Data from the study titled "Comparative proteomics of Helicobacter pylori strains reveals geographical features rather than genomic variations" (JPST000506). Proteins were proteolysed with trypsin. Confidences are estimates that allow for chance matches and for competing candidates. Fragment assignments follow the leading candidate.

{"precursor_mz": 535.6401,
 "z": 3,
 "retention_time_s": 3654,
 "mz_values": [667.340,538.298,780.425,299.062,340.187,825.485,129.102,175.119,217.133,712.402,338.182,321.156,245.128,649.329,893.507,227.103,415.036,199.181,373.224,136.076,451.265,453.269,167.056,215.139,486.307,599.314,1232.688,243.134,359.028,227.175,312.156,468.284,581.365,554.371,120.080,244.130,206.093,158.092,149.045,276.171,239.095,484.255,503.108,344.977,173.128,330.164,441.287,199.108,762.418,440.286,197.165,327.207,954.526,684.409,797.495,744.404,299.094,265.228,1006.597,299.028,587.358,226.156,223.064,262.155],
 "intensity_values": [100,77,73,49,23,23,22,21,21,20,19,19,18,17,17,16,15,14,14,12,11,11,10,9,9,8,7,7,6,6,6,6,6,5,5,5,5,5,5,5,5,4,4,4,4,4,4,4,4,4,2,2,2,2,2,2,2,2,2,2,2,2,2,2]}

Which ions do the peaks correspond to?
175.119 y_1 +R; 338.182 y_2 +Y; 451.265 y_3 +I; 538.298 y_4 +S; 667.340 y_5 +E; 780.425 y_6 +L; 893.507 y_7 +L; 1006.597 y_8 +L; 1232.688 y_10 +PE; 245.128 b_2 +PF; 373.224 b_3 +K; 599.314 b_5 +PE; 712.402 b_6 +L; 825.485 b_7 +L; 158.092 y_1-17; 321.156 y_2-17; 649.329 y_5-18; 762.418 y_6-18; 217.133 a_2; 684.409 a_6; 797.495 a_7; 199.108 internal PE-28; 199.181 internal LL-28; 215.139 internal EL-28; 226.156 internal KP; 227.103 internal PE; 227.175 internal LL; 243.134 internal EL; 276.171 internal FK; 312.156 internal LES-18; 330.164 internal LES; 340.187 internal PEL; 453.269 internal PELL; 468.284 internal KPEL; 120.080 imm. F; 136.076 imm. Y

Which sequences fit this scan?
PFKPELLLESIYR
Chance of being right: 99%

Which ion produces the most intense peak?
For m/z 667.340, the assignment is y_5: the last 5 residues (ESIYR), charge 1+.

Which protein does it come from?
Transcriptional regulatory protein FlgR (flgR, O25408, Helicobacter pylori), residues 99 to 111.